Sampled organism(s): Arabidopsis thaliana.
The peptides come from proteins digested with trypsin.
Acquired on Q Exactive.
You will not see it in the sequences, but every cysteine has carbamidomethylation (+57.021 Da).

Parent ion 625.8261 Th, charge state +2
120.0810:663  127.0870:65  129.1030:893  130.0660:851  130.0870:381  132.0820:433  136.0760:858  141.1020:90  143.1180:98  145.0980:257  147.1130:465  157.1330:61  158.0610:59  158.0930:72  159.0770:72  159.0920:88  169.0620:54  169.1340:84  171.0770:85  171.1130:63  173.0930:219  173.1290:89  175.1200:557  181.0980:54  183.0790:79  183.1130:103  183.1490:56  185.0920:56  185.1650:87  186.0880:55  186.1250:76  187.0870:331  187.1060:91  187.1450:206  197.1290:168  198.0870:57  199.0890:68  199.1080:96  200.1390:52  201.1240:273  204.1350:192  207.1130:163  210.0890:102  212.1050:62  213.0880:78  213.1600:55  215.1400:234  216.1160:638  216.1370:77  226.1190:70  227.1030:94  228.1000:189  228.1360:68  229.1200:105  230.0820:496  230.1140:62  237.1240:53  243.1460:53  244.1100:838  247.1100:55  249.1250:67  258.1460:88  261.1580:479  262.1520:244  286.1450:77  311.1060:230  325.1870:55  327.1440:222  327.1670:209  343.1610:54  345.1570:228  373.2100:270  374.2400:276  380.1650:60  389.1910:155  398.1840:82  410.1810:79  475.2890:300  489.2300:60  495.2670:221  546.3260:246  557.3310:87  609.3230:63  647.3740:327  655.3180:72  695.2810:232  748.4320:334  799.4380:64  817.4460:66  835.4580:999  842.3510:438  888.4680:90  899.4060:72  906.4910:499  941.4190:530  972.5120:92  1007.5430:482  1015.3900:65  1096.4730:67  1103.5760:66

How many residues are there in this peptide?
Number of residues: 13.

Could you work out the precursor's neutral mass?
Taking the proton mass 1.00728 off the m/z and then multiplying by 2 gives 1249.638 Da.

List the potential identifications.
GWTASTTATIGGK (confident)

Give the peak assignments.
  129.10 y1-H2O
  130.09 y1-NH3
  147.11 y1
  159.09 immonium W
  186.13 y2-H2O
  187.11 y2-NH3
  204.14 y2
  216.12 a2
  228.14 int. IGG
  243.15 y3-H2O
  244.11 b2
  261.16 y3
  327.14 b3-H2O
  345.16 b3
  374.24 y4
  398.18 b4-H2O
  475.29 y5
  495.27 y11-H2O++
  546.33 y6
  647.37 y7
  748.43 y8
  817.45 y9-H2O
  835.46 y9
  906.49 y10
  1007.54 y11

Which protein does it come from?
Thiohydroximate-O-sulfate sulfur/sulfate-lyase (nitrile-forming) NSP4 (NSP4, O04316), residues 580 to 592; the same sequence is also encoded elsewhere (other genes: 1).

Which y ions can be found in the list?
y1, y2, y3, y4, y5, y6, y7, y8, y9, y10 and y11.